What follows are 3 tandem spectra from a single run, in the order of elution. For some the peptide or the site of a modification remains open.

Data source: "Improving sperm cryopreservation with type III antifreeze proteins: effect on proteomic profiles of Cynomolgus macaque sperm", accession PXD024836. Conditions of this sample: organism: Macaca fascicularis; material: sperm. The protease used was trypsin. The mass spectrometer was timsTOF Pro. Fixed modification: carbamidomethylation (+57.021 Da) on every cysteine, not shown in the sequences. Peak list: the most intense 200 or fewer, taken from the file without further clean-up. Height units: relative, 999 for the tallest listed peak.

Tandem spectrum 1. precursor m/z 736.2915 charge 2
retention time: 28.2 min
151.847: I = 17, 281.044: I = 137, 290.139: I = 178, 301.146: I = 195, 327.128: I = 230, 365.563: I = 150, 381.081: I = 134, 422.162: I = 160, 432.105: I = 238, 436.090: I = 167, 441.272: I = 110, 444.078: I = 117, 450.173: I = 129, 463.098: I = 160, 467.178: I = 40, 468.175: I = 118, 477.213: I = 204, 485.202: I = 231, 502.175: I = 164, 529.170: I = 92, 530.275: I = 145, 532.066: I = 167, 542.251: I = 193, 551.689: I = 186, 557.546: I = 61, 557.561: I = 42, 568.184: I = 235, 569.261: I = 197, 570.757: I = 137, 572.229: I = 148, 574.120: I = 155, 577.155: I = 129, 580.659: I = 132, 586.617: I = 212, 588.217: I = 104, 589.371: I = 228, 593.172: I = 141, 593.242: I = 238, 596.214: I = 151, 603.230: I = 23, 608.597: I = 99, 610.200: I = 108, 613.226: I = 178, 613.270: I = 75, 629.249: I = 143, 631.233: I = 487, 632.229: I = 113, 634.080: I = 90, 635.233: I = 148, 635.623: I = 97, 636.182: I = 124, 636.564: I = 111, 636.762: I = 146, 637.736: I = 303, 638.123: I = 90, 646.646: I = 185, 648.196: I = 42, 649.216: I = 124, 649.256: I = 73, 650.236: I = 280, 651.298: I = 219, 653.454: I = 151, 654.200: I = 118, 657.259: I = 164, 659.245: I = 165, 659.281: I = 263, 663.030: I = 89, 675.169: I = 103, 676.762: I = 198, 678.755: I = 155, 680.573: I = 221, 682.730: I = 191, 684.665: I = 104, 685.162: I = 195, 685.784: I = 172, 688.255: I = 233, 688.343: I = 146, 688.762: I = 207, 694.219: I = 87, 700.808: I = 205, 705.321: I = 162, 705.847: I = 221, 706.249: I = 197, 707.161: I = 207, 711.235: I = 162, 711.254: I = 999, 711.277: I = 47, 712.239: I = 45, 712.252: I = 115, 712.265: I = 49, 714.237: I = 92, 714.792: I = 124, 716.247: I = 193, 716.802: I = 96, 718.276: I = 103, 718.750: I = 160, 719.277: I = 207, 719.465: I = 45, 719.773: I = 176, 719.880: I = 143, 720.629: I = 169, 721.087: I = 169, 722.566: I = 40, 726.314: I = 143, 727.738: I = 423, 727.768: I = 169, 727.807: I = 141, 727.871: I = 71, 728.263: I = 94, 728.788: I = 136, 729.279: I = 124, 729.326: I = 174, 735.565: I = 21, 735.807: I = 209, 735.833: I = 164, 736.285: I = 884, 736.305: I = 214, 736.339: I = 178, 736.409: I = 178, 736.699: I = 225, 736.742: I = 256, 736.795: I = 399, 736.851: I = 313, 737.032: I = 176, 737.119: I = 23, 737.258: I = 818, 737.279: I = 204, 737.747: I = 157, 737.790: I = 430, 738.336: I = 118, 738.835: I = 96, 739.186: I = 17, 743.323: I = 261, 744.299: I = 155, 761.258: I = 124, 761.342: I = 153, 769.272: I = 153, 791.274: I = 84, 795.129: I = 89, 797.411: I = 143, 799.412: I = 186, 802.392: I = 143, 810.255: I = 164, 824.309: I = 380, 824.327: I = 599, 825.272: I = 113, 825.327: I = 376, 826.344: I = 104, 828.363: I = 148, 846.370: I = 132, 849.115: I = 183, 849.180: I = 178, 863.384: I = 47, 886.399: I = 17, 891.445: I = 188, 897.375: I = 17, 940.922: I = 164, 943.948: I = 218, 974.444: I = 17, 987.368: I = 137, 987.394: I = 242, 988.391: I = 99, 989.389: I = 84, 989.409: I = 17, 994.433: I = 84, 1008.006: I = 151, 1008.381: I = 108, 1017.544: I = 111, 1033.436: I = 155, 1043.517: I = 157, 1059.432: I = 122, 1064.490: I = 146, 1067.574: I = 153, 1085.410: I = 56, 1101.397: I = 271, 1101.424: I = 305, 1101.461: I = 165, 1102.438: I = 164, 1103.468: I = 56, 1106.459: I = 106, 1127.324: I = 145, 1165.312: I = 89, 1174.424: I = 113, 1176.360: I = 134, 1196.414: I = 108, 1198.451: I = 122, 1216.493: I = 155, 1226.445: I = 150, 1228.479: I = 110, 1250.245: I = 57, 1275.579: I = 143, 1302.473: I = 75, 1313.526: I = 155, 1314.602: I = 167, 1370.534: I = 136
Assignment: TGPDNYITCCDR
P(correct): 99%
Formula: C58H90N18O23S2
Error: -12.4 ppm
Cleavages seen: 9 of 11
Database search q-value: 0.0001
Marked peaks: {"450.173": "y3+", "610.200": "y4+", "711.254": "y5+", "824.327": "y6+", "987.394": "y7+", "1101.461": "y8+", "1216.493": "y9+", "1313.526": "y10+", "657.259": "y10++", "1370.534": "y11+", "685.784": "y11++", "485.202": "b5+", "761.342": "b7+", "593.172": "y4-NH3+", "694.219": "y5-NH3+", "1198.451": "y9-H2O+", "676.762": "y11-H2O++", "468.175": "b5-NH3+", "631.233": "b6-NH3+", "743.323": "b7-H2O+", "736.305": "parent++", "327.128": "internal PDN", "712.252": "y5+ isotope", "825.327": "y6+ isotope", "988.391": "y7+ isotope", "989.389": "y7+ 2nd isotope"}

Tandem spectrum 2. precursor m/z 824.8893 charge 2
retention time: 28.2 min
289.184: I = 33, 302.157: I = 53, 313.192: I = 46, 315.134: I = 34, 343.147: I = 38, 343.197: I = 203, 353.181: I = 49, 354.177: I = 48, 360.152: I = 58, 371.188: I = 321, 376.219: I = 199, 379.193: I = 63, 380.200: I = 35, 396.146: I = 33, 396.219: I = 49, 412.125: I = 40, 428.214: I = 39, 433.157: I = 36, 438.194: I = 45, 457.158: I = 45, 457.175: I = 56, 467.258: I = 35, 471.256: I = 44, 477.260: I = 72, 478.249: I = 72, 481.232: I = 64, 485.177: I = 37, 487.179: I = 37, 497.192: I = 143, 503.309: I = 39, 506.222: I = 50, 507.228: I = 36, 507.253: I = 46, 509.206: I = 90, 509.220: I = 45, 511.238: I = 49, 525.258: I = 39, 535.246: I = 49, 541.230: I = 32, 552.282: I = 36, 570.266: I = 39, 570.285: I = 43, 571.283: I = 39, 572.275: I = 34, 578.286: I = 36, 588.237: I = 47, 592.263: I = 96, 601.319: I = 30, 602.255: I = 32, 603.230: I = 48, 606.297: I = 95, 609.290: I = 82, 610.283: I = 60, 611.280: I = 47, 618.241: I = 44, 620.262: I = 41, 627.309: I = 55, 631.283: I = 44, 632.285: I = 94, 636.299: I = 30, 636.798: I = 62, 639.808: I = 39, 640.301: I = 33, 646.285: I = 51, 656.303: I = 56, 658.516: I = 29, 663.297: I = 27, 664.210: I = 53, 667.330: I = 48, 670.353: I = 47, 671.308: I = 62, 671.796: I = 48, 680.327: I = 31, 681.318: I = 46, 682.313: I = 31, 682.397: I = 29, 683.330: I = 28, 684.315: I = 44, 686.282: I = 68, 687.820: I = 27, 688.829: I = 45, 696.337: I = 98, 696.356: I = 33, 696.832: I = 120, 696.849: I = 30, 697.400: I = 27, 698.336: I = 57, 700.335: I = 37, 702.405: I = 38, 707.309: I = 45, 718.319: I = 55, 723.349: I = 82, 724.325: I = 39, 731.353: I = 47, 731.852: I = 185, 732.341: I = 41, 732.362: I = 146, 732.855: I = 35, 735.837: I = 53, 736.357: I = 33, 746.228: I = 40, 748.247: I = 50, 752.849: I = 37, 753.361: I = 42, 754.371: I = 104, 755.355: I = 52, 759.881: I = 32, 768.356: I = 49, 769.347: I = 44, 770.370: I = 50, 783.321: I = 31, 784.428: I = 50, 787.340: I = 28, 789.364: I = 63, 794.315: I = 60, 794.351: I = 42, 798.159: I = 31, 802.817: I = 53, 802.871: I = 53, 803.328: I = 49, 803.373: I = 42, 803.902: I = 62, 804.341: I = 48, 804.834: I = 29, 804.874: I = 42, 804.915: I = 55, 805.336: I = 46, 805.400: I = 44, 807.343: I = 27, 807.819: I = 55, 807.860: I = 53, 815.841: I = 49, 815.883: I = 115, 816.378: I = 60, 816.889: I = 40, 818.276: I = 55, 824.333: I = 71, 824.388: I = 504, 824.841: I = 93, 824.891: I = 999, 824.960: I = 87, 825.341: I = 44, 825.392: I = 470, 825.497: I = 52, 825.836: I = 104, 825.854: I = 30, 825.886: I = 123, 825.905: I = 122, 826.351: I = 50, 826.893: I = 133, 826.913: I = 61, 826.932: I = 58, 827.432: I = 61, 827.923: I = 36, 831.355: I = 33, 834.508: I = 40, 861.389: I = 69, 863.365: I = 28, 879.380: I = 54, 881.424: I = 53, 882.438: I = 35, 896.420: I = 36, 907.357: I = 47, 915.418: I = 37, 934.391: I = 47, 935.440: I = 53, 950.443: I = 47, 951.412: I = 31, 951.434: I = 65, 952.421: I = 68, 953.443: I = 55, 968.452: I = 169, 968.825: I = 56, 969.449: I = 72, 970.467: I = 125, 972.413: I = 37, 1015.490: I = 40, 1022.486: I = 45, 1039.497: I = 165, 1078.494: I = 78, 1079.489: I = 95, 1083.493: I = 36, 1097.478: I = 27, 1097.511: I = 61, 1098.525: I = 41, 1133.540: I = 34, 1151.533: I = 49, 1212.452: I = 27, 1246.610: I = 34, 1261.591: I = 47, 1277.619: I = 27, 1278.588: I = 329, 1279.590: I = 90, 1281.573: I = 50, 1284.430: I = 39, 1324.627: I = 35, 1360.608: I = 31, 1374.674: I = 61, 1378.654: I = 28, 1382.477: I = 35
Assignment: ADALQ(-17.03)AGASQFETSAAK
P(correct): 65%
Marked peaks: {"289.184": "y3+", "376.219": "y4+", "477.260": "y5+", "606.297": "y6+", "753.361": "y7+", "881.424": "y8+", "968.452": "y9+", "1039.497": "y10+", "1278.588": "y13+", "696.337": "y14++", "731.852": "y15++", "789.364": "y16++", "371.188": "b4+", "610.283": "b7+", "681.318": "b8+", "768.356": "b9+", "1360.608": "b14+", "736.357": "y7-NH3+", "950.443": "y9-H2O+", "951.434": "y9-NH3+", "1022.486": "y10-NH3+", "511.238": "y10-H2O++", "1078.494": "y11-H2O+", "1079.489": "y11-NH3+", "1261.591": "y13-NH3+", "631.283": "y13-NH3++", "1374.674": "y14-NH3+", "687.820": "y14-NH3++", "723.349": "y15-NH3++", "353.181": "b4-H2O+", "535.246": "b6-H2O+", "592.263": "b7-H2O+", "663.297": "b8-H2O+", "879.380": "b10-NH3+", "343.197": "a4+", "815.883": "parent-H2O++", "824.891": "parent++", "506.222": "internal QFET", "507.228": "internal QFET isotope", "696.832": "y14++ isotope", "816.378": "parent-H2O++ isotope", "825.392": "parent++ isotope", "969.449": "y9+ isotope", "1279.590": "y13+ isotope"}

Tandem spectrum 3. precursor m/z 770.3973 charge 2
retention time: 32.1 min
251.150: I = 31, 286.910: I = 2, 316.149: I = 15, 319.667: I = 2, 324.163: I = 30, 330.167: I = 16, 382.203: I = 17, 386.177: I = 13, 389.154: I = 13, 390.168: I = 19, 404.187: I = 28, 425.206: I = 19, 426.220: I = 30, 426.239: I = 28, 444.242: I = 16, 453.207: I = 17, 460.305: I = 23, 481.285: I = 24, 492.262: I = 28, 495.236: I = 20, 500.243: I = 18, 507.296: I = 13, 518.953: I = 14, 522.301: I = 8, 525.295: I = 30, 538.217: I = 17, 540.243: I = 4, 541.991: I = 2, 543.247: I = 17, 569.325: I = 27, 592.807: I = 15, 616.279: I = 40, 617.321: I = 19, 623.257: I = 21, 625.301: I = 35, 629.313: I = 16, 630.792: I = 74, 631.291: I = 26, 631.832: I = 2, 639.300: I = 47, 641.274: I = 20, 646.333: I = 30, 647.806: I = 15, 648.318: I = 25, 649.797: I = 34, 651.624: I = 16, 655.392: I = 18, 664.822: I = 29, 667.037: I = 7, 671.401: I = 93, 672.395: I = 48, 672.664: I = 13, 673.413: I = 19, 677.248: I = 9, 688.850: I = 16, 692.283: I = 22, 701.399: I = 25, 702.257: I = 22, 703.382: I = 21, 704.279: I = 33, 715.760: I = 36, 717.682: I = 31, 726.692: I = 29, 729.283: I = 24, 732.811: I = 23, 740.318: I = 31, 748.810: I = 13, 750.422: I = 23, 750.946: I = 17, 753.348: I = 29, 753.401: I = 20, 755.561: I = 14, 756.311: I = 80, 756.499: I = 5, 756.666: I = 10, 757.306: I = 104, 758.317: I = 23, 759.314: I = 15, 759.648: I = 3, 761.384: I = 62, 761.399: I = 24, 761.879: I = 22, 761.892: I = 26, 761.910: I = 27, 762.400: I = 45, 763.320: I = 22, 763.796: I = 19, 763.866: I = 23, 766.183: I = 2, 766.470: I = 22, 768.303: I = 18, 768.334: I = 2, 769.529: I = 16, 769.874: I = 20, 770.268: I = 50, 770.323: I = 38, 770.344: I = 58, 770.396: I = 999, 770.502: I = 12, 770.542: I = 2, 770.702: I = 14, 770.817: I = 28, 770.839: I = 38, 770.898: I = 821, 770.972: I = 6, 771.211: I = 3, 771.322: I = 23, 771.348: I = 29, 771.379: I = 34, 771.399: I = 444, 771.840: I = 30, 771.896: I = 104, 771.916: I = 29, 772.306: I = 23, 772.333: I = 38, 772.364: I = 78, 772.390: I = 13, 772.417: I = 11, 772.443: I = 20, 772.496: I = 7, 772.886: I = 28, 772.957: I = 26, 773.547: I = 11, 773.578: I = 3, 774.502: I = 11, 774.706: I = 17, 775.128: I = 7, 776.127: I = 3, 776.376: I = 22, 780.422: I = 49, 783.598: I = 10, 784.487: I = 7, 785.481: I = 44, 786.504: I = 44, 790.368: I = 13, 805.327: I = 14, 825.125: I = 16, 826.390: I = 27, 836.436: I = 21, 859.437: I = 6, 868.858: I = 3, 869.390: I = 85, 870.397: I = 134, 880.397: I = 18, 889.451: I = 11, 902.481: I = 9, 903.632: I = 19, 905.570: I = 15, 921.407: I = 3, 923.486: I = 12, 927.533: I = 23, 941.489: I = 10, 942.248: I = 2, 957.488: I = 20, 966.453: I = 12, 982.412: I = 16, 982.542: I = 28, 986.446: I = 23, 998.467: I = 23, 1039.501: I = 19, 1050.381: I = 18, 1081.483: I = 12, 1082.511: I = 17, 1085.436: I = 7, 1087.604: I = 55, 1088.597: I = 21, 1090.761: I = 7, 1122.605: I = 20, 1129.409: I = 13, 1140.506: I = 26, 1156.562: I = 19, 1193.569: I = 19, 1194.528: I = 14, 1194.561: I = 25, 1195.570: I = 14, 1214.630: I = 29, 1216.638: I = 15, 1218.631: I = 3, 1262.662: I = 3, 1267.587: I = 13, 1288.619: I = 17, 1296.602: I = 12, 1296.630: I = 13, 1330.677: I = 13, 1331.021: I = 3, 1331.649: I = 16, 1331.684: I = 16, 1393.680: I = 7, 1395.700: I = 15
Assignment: no peptide assigned